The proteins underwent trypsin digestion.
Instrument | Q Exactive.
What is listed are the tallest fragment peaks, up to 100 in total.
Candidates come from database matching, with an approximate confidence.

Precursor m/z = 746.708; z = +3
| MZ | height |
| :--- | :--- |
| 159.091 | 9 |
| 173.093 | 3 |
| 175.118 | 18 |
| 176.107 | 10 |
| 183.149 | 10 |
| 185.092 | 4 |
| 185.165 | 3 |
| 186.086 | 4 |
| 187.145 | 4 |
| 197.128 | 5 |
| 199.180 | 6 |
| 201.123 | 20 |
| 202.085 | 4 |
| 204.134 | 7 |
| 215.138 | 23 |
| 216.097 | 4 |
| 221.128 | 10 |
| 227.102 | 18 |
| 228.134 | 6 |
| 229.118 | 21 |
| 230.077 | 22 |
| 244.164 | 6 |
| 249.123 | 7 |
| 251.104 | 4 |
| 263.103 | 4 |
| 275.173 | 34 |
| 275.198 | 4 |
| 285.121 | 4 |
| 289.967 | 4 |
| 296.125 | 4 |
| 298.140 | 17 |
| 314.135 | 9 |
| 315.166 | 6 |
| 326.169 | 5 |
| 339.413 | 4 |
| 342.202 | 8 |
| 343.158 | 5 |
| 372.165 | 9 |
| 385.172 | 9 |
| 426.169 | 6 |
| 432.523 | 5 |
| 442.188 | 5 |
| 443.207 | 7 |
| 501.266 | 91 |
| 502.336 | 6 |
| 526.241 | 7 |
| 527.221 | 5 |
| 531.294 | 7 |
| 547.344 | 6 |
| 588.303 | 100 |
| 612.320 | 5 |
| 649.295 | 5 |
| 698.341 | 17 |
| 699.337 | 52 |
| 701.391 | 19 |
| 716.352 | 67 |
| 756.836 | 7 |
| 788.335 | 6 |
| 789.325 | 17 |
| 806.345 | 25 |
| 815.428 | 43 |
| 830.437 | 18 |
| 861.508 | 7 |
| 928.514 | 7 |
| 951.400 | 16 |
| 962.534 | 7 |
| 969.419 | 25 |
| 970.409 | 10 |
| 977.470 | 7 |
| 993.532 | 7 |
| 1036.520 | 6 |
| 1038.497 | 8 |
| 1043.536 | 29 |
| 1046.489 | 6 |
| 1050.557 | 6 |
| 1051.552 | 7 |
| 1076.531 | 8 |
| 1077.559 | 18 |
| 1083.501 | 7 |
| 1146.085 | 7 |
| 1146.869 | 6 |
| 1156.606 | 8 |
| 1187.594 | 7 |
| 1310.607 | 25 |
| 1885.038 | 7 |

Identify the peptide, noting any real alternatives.
WGQATFDYLLDLVQSPEAGK
Confidence: 0.99

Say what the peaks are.
588.303: y6; 501.266: y5; 716.352: y7; 699.337: y7-NH3; 815.428: y8; 275.173: y3; 1043.536: y10; 806.345: b7; 969.419: b8; 1310.607: b11; 229.118: LD internal; 201.123: LD-CO internal; 227.102: PE internal; 698.341: y7-H2O; 789.325: b7-NH3; 298.140: PEA internal; 951.400: b8-H2O; 221.128: TF-CO internal; 159.091: immonium W; 372.165: b3; 314.135: SPE internal; 385.172: SPEA internal; 1156.606: y11; 342.202: LLD internal; 204.134: y2; 526.241: b5-H2O; 928.514: y9; 249.123: TF internal; 443.207: b4; 315.166: VQS internal; 788.335: b7-H2O; 228.134: VQ internal; 426.169: FDY internal; 527.221: b5-NH3; 296.125: SPE-H2O internal; 263.103: FD internal; 216.097: QS internal; 186.086: GQ internal; 185.092: SP internal; 173.093: AT internal

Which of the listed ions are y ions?
y2, y3, y5, y6, y7, y8, y9, y10 and y11.

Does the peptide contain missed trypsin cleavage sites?
Zero.